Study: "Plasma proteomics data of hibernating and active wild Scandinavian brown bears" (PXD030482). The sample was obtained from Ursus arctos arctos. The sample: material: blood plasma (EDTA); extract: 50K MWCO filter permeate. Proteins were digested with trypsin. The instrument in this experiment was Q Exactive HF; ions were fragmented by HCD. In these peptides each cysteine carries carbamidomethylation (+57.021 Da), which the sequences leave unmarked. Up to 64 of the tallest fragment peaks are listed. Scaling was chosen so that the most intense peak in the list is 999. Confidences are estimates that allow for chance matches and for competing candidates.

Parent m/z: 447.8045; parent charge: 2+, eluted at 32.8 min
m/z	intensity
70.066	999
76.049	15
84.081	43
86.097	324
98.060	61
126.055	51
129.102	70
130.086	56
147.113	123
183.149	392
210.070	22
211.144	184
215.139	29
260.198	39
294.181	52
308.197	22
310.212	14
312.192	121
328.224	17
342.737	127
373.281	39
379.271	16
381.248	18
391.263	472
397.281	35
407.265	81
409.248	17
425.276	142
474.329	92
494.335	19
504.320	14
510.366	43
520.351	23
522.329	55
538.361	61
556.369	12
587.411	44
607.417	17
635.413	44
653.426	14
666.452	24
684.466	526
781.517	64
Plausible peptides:
  LPPLTLLK, confident, 99%
Mods: none
Calculated monoisotopic mass: 893.5950 Da
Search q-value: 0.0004
Residues the ladder does not order: none
Assigned peaks: immonium P = 70.066, immonium K-NH3 = 84.081, immonium L/I = 86.097, y1-H2O = 129.102, y1-NH3 = 130.086, y1 = 147.113, a2 = 183.149, b2 = 211.144, internal LT = 215.139, y2 = 260.198, internal PLT-H2O = 294.181, b3 = 308.197, internal LTL-H2O = 310.212, internal PLT = 312.192, internal LTL = 328.224, y6^2 = 342.737, y3 = 373.281, y7^2 = 391.263, internal PPLT = 409.248, internal PLTL = 425.276, y4 = 474.329, a5 = 494.335, b5-H2O = 504.320, b5 = 522.329, internal PLTLL = 538.361, y5 = 587.411, a6 = 607.417, b6 = 635.413, y6-H2O = 666.452, y6 = 684.466, y7 = 781.517